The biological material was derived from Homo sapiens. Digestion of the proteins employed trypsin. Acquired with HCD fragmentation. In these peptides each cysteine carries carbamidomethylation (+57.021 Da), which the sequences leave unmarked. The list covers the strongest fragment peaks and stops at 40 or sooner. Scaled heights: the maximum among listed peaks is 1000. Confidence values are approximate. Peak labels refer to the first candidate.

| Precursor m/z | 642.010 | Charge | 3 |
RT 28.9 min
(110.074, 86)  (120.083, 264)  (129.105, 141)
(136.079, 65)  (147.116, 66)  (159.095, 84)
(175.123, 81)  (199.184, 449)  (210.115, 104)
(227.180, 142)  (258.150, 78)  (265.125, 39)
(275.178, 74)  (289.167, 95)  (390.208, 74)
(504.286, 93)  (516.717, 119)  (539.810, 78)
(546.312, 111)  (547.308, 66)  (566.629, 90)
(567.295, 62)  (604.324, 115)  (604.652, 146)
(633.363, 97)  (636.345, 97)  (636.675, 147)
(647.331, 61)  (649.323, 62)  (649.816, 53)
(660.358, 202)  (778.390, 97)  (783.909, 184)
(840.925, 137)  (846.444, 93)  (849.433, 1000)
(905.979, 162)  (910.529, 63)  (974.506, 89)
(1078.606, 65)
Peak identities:
175.123  y1 +R
289.167  y2 +N
546.312  y4 +KE
660.358  y5 +N
846.444  y6 +W
974.506  y8 +GA
649.323  y11(2+) +HGE
783.909  y13(2+) +LR
849.433  y14(2+) +M
905.979  y15(2+) +I
604.324  y15(3+)
227.180  b2 +LI
504.286  b9(2+)
1078.606  b10 +A
840.925  y14-NH3(2+)
199.184  a2
636.345  prec-NH3(3+)
110.074  imm. H
159.095  imm. W
636.675  prec-NH3(3+) iso1
Candidate: LIMLRHGEGAWNKENR (probable, 90%)
Modified residues: none
Chemical formula: C83H134N28O23S
Theoretical neutral mass: 1922.9897 Da
Intensity explained: 66%
Bonds covered: 11 of 15
Source protein: Bisphosphoglycerate mutase (BPGM, P07738)
Organism: Homo sapiens
Neutral mass: 1923.008 Da
Residues the ladder does not order: L4-R5, H6-E8, K13-E14